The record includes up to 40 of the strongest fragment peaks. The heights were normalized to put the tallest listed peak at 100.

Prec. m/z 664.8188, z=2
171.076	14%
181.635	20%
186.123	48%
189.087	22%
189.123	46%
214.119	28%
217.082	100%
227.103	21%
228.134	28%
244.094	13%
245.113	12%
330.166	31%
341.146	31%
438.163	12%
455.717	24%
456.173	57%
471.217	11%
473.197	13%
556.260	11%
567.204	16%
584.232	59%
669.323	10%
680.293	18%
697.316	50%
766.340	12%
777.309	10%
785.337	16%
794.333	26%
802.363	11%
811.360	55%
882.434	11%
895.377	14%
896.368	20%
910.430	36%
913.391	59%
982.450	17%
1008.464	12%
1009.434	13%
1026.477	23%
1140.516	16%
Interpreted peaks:
- a2, 189.087
- y2, 189.123
- b2, 217.082
- b3, 330.166
- internal-PEN, 341.146
- internal-PEND, 456.173
- internal-NDQL, 471.217
- b5, 556.260
- internal-PENDQ, 584.232
- internal-PENDQL, 697.316
- b7, 785.337
- b8-H2O, 895.377
- b8-NH3, 896.368
- b8, 913.391
- y9-NH3, 982.450
- b9-H2O, 1008.464
- b9, 1026.477
- b10, 1140.516
Rank 1: TDLPENDQLNVA
How sure: 0.99
Also possible: nothing close
Modifications: none
Theoretical neutral mass: 1327.6256 Da
Mass error: -1.9 ppm
Cleavages seen: 7 of 11
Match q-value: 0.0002
Termini: one end was not made by the enzyme

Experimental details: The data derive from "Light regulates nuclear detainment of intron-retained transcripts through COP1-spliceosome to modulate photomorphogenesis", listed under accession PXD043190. The sample was obtained from Arabidopsis thaliana. Sample conditions: genotype: DCS2 overexpression (YFP tag); treatment: immunoprecipitation bait DCS2 (YFP tag). The peptides result from digestion with trypsin. Fragmentation: HCD; instrument: Orbitrap Fusion.